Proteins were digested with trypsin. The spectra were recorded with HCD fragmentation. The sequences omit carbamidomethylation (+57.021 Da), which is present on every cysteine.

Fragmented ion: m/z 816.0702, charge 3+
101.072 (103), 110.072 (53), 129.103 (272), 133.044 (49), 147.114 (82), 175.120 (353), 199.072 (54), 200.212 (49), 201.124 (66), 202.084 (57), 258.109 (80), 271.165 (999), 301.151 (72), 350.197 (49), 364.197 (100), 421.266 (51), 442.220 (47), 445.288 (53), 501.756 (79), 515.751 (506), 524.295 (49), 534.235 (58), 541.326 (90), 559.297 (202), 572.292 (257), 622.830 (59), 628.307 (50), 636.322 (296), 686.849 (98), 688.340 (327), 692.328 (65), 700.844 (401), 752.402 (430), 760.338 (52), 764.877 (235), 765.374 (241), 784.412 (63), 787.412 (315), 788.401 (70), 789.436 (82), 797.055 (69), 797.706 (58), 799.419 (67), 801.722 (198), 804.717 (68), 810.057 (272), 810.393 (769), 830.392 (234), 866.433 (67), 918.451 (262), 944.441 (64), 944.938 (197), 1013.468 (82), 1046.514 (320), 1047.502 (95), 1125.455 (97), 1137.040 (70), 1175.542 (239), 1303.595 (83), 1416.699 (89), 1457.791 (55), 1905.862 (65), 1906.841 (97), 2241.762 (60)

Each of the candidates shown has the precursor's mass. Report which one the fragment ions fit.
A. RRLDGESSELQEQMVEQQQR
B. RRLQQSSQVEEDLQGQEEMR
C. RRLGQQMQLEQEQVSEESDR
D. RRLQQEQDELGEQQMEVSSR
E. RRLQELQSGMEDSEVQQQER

Candidate A, RRLDGESSELQEQMVEQQQR. b and y ions with a match: 20 for A, 1 for B, 1 for C, 1 for D and 4 for E.

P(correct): 99%
Interpreted peaks: y1 at 175.120 | y4 at 559.297 | y5 at 688.340 | y6 at 787.412 | y7 at 918.451 | y8 at 1046.514 | y9 at 1175.542 | y10 at 1303.595 | y11 at 1416.699 | y16 at 1905.862 | b4 at 541.326 | b4²⁺ at 271.165 | b6²⁺ at 364.197 | b9²⁺ at 515.751 | b10²⁺ at 572.292 | b11²⁺ at 636.322 | b12²⁺ at 700.844 | b13²⁺ at 764.877 | b14²⁺ at 830.392 | b16²⁺ at 944.441 | y16-NH3²⁺ at 944.938 | y19-NH3²⁺ at 1137.040 | b4-NH3 at 524.295 | b8-H2O²⁺ at 442.220 | b9-NH3 at 1013.468 | b12-NH3²⁺ at 692.328 | precursor-H2O³⁺ at 810.057 | precursor-NH3³⁺ at 810.393 | int. QE at 258.109 | imm. Q at 101.072 | b13²⁺+i at 765.374